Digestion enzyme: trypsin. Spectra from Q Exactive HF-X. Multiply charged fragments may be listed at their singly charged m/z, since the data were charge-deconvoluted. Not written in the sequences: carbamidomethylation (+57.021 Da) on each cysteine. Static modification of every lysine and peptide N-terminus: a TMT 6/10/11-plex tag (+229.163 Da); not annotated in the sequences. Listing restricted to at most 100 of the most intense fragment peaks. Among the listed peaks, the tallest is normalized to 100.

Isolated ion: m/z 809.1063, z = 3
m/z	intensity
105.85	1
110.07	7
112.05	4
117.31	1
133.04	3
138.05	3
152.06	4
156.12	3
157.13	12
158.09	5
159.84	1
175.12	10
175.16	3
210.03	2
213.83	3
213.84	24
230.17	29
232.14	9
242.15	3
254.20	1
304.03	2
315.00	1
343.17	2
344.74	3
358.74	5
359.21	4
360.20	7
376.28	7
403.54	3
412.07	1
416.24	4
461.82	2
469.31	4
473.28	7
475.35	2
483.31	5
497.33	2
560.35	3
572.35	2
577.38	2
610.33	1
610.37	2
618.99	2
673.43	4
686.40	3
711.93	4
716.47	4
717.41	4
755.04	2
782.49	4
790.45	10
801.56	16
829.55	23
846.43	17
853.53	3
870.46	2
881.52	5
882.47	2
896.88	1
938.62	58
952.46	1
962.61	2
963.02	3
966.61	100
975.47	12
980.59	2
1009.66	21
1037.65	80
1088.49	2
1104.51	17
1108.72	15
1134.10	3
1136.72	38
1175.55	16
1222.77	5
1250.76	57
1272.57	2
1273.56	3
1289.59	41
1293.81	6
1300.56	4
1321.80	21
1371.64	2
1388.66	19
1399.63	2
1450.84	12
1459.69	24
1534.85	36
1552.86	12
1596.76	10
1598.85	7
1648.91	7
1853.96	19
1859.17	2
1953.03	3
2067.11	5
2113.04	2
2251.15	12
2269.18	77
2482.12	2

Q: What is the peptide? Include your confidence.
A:
* EKLHAVNAEECNVLQGR - firm

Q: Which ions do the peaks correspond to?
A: 175.12 [y1], 232.14 [y2], 360.20 [y3], 473.28 [y4], 572.35 [y5], 686.40 [y6], 846.43 [y7], 975.47 [y8], 1104.51 [y9], 1175.55 [y10], 1289.59 [y11], 1388.66 [y12], 1459.69 [y13], 1596.76 [y14], 2067.11 [y16], 359.21 [b1], 716.47 [b2], 358.74 [b2++], 829.55 [b3], 966.61 [b4], 1037.65 [b5], 1136.72 [b6], 1250.76 [b7], 1321.80 [b8], 1450.84 [b9], 790.45 [b10++], 870.46 [b11++], 1853.96 [b12], 1953.03 [b13], 158.09 [y1-NH3], 343.17 [y3-NH3], 1272.57 [y11-NH3], 1371.64 [y12-NH3], 560.35 [b6-NH3++], 717.41 [b9-NH3++], 801.56 [a3], 938.62 [a4], 1009.66 [a5], 1108.72 [a6], 1222.77 [a7], 1293.81 [a8], 242.15 [internal-LQ], 110.07 [immonium H], 133.04 [immonium C(cam)], 230.17 [cleaved tag]

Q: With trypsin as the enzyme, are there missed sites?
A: Yes: after K2 (1 in all).

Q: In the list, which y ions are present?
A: y1, y2, y3, y4, y5, y6, y7, y8, y9, y10, y11, y12, y13, y14 and y16.